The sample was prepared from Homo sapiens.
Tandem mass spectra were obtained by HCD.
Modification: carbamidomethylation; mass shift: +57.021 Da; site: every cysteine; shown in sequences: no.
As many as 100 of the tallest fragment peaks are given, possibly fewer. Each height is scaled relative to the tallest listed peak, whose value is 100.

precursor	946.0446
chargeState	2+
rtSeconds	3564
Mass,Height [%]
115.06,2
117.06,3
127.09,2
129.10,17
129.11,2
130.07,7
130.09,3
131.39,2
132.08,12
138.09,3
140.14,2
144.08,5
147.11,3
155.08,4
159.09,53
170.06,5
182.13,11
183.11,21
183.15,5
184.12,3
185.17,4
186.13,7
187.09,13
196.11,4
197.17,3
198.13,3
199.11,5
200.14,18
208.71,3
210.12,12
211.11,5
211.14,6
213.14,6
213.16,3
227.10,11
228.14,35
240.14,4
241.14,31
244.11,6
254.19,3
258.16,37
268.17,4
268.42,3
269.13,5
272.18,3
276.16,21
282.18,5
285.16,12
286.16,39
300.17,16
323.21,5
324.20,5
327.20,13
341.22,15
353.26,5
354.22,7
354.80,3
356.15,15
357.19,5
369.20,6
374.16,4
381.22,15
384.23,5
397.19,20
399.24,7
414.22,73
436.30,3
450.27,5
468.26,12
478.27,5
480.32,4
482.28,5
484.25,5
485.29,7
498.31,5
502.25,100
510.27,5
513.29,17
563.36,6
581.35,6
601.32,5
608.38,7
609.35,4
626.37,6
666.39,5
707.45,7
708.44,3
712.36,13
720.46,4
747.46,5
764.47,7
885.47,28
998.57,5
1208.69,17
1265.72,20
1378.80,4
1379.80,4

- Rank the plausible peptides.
  WVQVLGPLIGVQVPEEK - almost certain, 99%

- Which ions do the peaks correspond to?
  - internal GP-CO, 127.09
- y1-H2O, 129.10
- y1-NH3, 130.09
- y1, 147.11
- internal GP, 155.08
- imm W, 159.09
- internal PL-CO, 183.15
- internal PE-CO, 199.11
- internal VQ-CO, 200.14
- internal PL, 211.14
- internal PE, 227.10
- internal VQ, 228.14
- a2, 258.16
- internal LGP, 268.17
- y2, 276.16
- internal GVQ, 285.16
- b2, 286.16
- internal VQV, 327.20
- internal QVL, 341.22
- internal PEE, 356.15
- internal GVQV, 384.23
- b3-NH3, 397.19
- b3, 414.22
- internal PLIGV, 480.32
- y4-H2O, 484.25
- a4, 485.29
- y4, 502.25
- b4, 513.29
- y5, 601.32
- internal PLIGVQ, 608.38
- b5-NH3, 609.35
- b5, 626.37
- y6-NH3, 712.36
- y8, 885.47
- y9, 998.57
- y11, 1208.69
- y12, 1265.72
- y13, 1378.80
- y13 isotope, 1379.80